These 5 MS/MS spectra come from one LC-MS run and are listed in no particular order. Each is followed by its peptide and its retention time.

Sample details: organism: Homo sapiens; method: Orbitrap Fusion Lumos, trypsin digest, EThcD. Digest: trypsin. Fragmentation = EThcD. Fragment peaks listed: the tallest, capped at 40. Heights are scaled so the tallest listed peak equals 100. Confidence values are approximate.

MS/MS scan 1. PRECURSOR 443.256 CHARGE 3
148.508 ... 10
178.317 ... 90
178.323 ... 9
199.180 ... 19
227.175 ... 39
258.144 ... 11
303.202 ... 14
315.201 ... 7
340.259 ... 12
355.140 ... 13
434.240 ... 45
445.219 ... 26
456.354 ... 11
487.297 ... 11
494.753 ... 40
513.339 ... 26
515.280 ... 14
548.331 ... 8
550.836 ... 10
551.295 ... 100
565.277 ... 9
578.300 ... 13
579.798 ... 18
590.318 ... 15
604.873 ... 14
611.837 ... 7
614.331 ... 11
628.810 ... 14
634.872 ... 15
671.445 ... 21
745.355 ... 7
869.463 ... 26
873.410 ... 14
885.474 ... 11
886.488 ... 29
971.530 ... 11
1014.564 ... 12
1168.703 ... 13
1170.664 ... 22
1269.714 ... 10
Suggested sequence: LLIVGASDPMRR
Estimated probability: 99%
Fragment annotation: 199.180 is a_2; 227.175 is b_2; 315.201 is z_2; 340.259 is b_3; 445.219 is y_8^2; 456.354 is c_4; 494.753 is y_9^2; 551.295 is y_10^2; 671.445 is c_7; 745.355 is z_6; 873.410 is z_8; 1014.564 is c_10; 1170.664 is c_11
RT: 59.4 min

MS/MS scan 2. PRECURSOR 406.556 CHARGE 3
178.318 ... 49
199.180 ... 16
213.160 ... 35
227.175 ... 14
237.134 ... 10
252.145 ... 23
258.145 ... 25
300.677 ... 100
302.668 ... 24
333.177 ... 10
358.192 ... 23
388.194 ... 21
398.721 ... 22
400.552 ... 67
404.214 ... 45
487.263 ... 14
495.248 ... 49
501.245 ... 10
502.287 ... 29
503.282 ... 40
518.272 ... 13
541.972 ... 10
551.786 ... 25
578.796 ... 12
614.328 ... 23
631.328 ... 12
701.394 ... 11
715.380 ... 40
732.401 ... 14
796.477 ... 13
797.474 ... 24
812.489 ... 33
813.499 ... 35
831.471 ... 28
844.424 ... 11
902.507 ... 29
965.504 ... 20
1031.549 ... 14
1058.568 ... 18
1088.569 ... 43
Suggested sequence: VHYTLTVAEGK
Estimated probability: 99%
Fragment annotation: 237.134 is b_2; 252.145 is y_5^2; 302.668 is y_6^2; 333.177 is y_3; 358.192 is b_6^2; 388.194 is z_4; 398.721 is b_7-18^2; 400.552 is precursor-18^3; 404.214 is y_4; 487.263 is z_5; 501.245 is b_4; 503.282 is y_5; 518.272 is c_4; 551.786 is z_10^2; 614.328 is b_5; 701.394 is z_7; 715.380 is b_6; 732.401 is c_6; 831.471 is c_7; 902.507 is c_8; 965.504 is z_9; 1031.549 is c_9; 1088.569 is c_10
RT: 33.0 min

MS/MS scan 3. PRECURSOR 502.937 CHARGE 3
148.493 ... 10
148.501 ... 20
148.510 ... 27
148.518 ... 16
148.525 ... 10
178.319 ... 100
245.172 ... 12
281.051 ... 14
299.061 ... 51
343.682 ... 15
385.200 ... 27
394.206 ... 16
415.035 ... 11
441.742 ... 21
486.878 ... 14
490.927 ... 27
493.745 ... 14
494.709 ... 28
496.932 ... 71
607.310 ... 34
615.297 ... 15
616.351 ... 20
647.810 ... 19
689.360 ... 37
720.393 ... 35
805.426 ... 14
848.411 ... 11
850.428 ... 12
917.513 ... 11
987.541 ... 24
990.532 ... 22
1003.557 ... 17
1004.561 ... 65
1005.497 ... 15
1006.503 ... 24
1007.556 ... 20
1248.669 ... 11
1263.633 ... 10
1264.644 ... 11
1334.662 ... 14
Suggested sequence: RAGVTNSTISMIEK
Estimated probability: 99%
Fragment annotation: 245.172 is c_2; 343.682 is b_7^2; 385.200 is b_8-18^2; 394.206 is b_8^2; 441.742 is b_9-18^2; 496.932 is precursor-18^3; 607.310 is y_5; 616.351 is c_6; 689.360 is c_13^2; 720.393 is y_6; 805.426 is z_7; 917.513 is c_9; 1005.497 is y_9-17; 1006.503 is z_9; 1248.669 is c_12; 1263.633 is z_12; 1264.644 is z_12+1; 1334.662 is z_13
RT: 41.7 min

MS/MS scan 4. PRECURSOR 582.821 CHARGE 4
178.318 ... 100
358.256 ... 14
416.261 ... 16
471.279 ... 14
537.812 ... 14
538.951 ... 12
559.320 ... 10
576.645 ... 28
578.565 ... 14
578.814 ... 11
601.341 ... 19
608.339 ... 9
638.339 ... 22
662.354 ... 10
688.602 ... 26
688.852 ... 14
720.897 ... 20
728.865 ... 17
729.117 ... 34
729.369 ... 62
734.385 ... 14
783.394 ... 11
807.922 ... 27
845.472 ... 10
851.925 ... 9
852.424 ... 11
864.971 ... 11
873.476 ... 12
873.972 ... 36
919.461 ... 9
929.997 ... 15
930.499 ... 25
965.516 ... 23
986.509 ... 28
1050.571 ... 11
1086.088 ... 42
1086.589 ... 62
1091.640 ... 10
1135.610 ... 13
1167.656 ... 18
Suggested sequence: RAILVGHNSSFDLGFLNAAVAR
Estimated probability: 99%
Fragment annotation: 358.256 is c_3; 416.261 is y_4; 471.279 is z_5; 538.951 is b_15^3; 576.645 is b_16^3; 578.565 is precursor-17^4; 578.814 is precursor-17^4 M+1; 601.341 is y_6; 638.339 is b_18^3; 734.385 is b_14^2; 783.394 is z_15^2; 807.922 is b_15^2; 845.472 is z_8; 851.925 is z_16^2; 852.424 is z_16^2 M+1; 929.997 is c_17^2; 930.499 is c_17^2 M+1; 965.516 is c_18^2; 986.509 is z_19^2; 1050.571 is c_20^2; 1086.088 is c_21^2; 1086.589 is y_21^2
RT: 107.9 min

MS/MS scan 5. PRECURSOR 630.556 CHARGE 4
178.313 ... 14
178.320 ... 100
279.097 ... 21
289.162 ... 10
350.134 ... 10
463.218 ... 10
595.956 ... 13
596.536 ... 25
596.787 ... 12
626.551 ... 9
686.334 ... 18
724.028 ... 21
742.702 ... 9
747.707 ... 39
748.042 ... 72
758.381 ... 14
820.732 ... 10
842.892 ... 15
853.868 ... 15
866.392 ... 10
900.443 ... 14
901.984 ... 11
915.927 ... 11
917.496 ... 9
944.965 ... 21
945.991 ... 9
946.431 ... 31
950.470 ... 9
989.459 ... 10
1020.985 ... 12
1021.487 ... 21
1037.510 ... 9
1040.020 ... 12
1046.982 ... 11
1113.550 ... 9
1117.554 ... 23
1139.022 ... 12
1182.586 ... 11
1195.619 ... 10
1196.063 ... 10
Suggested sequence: DYAIKPMNC(cam)PC(cam)HVQVFNQGLK
Estimated probability: 99%
Fragment annotation: 279.097 is b_2; 350.134 is b_3; 463.218 is b_4; 686.334 is y_17^3; 724.028 is y_18^3; 747.707 is y_19^3; 748.042 is y_19^3 M+1; 842.892 is z_14^2; 866.392 is c_14^2; 915.927 is c_15^2; 917.496 is z_8; 950.470 is c_8; 989.459 is c_16^2; 1020.985 is z_17^2; 1021.487 is z_17^2 M+1; 1139.022 is c_19^2
RT: 77.8 min